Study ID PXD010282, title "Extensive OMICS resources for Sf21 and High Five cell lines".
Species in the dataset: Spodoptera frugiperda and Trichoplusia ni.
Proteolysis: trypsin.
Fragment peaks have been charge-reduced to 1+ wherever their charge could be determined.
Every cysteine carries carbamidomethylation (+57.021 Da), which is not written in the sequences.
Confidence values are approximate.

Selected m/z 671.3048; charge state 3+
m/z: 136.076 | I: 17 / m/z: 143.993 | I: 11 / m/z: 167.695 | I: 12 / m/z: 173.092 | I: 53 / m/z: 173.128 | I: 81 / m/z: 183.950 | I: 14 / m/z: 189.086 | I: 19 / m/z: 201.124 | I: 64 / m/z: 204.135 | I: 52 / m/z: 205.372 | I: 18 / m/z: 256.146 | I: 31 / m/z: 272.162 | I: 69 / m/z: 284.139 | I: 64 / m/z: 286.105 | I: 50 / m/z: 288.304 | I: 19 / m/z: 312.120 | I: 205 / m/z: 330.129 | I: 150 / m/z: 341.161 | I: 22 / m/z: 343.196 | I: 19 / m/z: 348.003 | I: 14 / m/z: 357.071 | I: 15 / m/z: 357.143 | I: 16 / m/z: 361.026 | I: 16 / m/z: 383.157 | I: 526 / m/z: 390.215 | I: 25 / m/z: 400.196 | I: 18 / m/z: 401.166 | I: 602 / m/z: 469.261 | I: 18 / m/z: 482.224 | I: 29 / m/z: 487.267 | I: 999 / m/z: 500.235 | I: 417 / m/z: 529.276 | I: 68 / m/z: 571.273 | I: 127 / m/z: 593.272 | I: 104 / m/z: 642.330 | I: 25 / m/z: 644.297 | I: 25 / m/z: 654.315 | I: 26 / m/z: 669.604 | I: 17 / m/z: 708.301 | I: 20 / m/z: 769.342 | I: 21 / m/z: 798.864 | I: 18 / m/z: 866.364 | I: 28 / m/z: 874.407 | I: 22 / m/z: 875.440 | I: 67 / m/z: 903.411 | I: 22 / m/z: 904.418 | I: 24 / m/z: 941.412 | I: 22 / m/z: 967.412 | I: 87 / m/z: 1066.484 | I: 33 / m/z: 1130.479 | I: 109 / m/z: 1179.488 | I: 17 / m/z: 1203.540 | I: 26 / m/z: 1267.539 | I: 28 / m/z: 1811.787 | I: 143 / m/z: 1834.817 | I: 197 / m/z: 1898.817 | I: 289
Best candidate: ISSESLQHYTGTN[+0.9840]M[+15.9949]SPSR
Conf.: highly likely
Error: -1.3 ppm | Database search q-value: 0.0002 | Protein match: Cytochrome b-c1 complex subunit 2, mitochondrial-like (LOC113496410, A0A7E5VSY1) | Position in protein: 192-209
Peaks accounted for: 136.076 immonium Y, 173.128 a2+, 201.124 b2+, 529.276 y5-CH4SO+, 593.272 y5+, 644.297 b12-NH3++, 708.301 y6+, 866.364 y8+, 903.411 y9-CH4SO+, 904.418 y9-CH4SO+ iso1, 967.412 y9+, 1066.484 y10-CH4SO+, 1130.479 y10+, 1203.540 y11-CH4SO+, 1267.539 y11+, 1811.787 y16+, 1834.817 y17-CH4SO+, 1898.817 y17+